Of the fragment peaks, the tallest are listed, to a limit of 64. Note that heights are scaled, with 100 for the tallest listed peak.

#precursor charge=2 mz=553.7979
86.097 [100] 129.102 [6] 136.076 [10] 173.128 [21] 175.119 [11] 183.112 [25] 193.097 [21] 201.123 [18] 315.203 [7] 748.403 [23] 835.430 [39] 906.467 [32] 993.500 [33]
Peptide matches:
1. LSASSEMLLR (confident, 99%)
PTMs: none
Chemical formula: C46H83N13O16S
Explained intensity: 87%
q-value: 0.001
Fragment matches:
175.119 y1+
748.403 y6+
835.430 y7+
906.467 y8+
993.500 y9+
201.123 b2+
183.112 b2-H2O+
173.128 a2+
86.097 imm L/I

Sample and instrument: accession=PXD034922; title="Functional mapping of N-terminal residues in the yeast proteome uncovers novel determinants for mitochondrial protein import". The sample was taken from Saccharomyces cerevisiae. Sample details: strain: BY4741; material: cells; genotype: MAK3-protein A tagged; treatment: bait Mak3p (NatC); extract: IgG affinity purification of translating ribosomes (sel-TRAP). Digestion was done with trypsin. Measured on Q Exactive (HCD).